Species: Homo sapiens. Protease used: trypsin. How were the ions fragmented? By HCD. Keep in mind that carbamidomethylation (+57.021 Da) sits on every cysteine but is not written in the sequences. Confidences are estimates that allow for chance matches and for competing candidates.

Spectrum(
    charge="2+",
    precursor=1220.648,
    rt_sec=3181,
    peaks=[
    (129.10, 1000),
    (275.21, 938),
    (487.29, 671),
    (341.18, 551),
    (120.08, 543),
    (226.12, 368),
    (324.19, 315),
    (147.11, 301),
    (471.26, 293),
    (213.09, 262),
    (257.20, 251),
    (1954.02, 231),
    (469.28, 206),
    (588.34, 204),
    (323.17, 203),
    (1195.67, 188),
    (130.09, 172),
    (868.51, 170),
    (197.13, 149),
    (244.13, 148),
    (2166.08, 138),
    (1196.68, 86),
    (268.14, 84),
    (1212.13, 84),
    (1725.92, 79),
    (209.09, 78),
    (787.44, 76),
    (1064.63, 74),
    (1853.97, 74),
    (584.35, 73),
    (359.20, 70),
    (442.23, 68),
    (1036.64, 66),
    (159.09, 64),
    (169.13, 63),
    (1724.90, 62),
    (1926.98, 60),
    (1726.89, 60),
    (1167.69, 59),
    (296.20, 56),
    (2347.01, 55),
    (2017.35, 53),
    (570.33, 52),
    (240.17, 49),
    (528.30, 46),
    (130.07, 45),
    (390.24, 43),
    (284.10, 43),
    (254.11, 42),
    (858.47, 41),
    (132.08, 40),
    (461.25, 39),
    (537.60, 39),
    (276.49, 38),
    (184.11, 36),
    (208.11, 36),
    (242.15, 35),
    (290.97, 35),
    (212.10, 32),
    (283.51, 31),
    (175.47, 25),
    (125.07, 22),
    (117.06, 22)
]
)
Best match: [Gln->pyro-Glu]-QIVFLQRPVMWNSAAQTPDKK (very high)
Modifications: cyclisation to pyroglutamate on the N-terminus | Elemental formula: C111H174N30O30S | Calculated mass: 2439.2733 Da | Bond coverage: 14 of 20 | Taxon: Homo sapiens | Neutral mass: 2439.281 Da
Peaks accounted for:
147.11 → y(1)+
275.21 → y(2)+
390.24 → y(3)+
487.29 → y(4)+
588.34 → y(5)+
787.44 → y(7)+
858.47 → y(8)+
324.19 → b(3)+
471.26 → b(4)+
584.35 → b(5)+
868.51 → b(7)+
1064.63 → b(9)+
1195.67 → b(10)+
1724.90 → b(15)+
1954.02 → b(17)+
2166.08 → b(19)+
129.10 → y(1)-H2O+
130.09 → y(1)-NH3+
257.20 → y(2)-H2O+
469.28 → y(4)-H2O+
570.33 → y(5)-H2O+
197.13 → a(2)+
296.20 → a(3)+
1036.64 → a(9)+
1212.13 → p-NH3++
213.09 → internal PD
242.15 → internal LQ
244.13 → internal DK
341.18 → internal PDK
442.23 → internal TPDK
120.08 → immonium F
159.09 → immonium W
1725.92 → b(15)+ M+1